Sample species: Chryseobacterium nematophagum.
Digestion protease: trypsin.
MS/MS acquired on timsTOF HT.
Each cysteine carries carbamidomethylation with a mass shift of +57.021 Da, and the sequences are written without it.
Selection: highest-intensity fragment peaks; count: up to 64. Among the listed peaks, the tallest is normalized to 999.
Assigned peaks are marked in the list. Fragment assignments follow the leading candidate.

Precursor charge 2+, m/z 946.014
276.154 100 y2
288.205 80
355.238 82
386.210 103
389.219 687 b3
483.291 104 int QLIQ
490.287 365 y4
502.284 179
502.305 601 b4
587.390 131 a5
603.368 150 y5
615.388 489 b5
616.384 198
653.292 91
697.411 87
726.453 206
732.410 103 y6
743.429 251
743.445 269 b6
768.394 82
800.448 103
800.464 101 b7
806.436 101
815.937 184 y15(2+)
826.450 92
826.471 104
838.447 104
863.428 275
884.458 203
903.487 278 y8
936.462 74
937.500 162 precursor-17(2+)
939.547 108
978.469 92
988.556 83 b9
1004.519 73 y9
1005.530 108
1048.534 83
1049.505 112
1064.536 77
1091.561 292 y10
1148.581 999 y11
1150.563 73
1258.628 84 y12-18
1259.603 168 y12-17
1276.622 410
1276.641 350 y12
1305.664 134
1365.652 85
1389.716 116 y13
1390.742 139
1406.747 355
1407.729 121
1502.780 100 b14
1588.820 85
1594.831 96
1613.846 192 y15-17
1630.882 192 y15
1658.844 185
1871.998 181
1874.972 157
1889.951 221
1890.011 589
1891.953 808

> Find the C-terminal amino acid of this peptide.
Lysine, i.e. K.

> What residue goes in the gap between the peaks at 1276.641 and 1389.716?
The spacing comes out at 113.075. That corresponds to leucine or isoleucine (L/I), residue mass 113.084.

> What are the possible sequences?
FIQLIQGSTGNEITIEK
Estimated confidence: almost certain
Close rivals: none found

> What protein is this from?
T9SS C-terminal target domain-containing protein (D1631_17415, A0A3M7TKL3), residues 1314 to 1330 (not unique: other genes encoding it, 1).

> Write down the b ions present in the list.
b3, b4, b5, b6, b7, b9 and b14.